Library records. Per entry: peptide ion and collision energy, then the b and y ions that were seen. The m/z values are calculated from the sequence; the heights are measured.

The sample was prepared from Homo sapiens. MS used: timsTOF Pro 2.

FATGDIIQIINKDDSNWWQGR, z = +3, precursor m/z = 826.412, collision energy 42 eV
360.1990 90 y3
377.1819 100 b4
492.2089 61 b5
546.2783 39 y4
605.2930 48 b6
646.2944 64 y10²⁺
703.3158 61 y11²⁺
732.3576 29 y5
759.8578 54 y12²⁺
816.3999 49 y13²⁺
816.4174 50 b15²⁺
846.4006 18 y6
846.4356 23 b8
880.4291 63 y14²⁺
933.4326 24 y7
936.9712 76 y15²⁺
959.5197 36 b9
993.5132 33 y16²⁺
1048.4595 32 y8
1051.0267 62 y17²⁺
1072.6038 38 b10
1079.5375 45 y18²⁺
1123.5475 45 b19²⁺
1130.0613 55 y19²⁺
1163.4865 17 y9
1165.5798 54 y20²⁺
1291.5814 42 y10
1405.6244 30 y11
1518.7084 16 y12

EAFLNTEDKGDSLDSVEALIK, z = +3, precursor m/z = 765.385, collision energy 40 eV
348.1554 5 b3
373.2809 63 y3
437.7477 27 y8²⁺
444.3181 92 y4
461.2395 36 b4
494.2897 53 y9²⁺
537.8057 32 y10²⁺
573.3607 61 y5
575.2824 38 b5
654.2911 76 b12²⁺
672.4291 51 y6
676.3301 29 b6
687.8774 55 y13²⁺
745.3909 17 y14²⁺
759.4611 29 y7
768.3466 34 b14²⁺
809.9122 41 y15²⁺
860.4360 57 y16²⁺
861.3969 35 b16²⁺
874.4880 67 y8
917.4575 82 y17²⁺
973.9995 100 y18²⁺
987.5721 24 y9
1047.5337 50 y19²⁺
1074.6041 25 y10
1105.5160 15 b10
1189.6311 27 y11
1246.6525 32 y12
1307.5750 18 b12
1489.7744 5 y14
1535.6860 32 b14

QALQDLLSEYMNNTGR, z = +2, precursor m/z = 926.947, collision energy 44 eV
447.2310 45 y4
556.2726 30 b5
561.2739 51 y5
669.3566 52 b6
692.3145 43 y6
782.4407 21 b7
855.3777 47 y7
869.4727 14 b8
984.4203 62 y8
1071.4524 100 y9
1184.5365 14 y10
1297.6205 16 y11
1412.6475 32 y12
1540.7061 42 y13

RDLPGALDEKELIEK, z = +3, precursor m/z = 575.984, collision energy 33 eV
385.2194 49 b3
444.7555 78 y7²⁺
482.2722 22 b4
484.2458 16 b9²⁺
502.3235 46 y4
539.2936 37 b5
558.8110 53 y9²⁺
594.3295 77 y10²⁺
610.3307 100 b6
631.3661 47 y5
669.3566 79 b12²⁺
723.4148 45 b7
759.4611 40 y6
790.4199 64 b14²⁺
838.4418 42 b8
888.5037 8 y7
967.4843 53 b9
1003.5306 49 y8
1116.6146 79 y9
1224.6219 15 b11

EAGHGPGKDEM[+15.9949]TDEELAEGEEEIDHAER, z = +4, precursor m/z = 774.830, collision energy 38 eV
375.1987 100 y3
395.1674 26 b4
489.7174 78 b10²⁺
499.7305 50 y8²⁺
512.2576 96 y4
592.7626 43 y10²⁺
671.2724 78 b13²⁺
734.3580 58 b8
740.3686 84 y6
749.3444 53 y13²⁺
800.3150 68 b15²⁺
813.8657 58 y14²⁺
856.8571 47 b16²⁺
869.4112 60 y7
985.4077 72 b19²⁺
998.4537 53 y8
1125.4629 41 b11
1127.4963 67 y9
1274.5350 47 y22²⁺
1313.5604 49 y11
1341.5376 32 b13
1497.6816 54 y13

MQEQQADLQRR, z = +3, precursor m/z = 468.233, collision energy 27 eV
379.7170 85 y6²⁺
507.7756 87 y8²⁺
572.2969 100 y9²⁺
636.3262 63 y10²⁺
758.4268 40 y6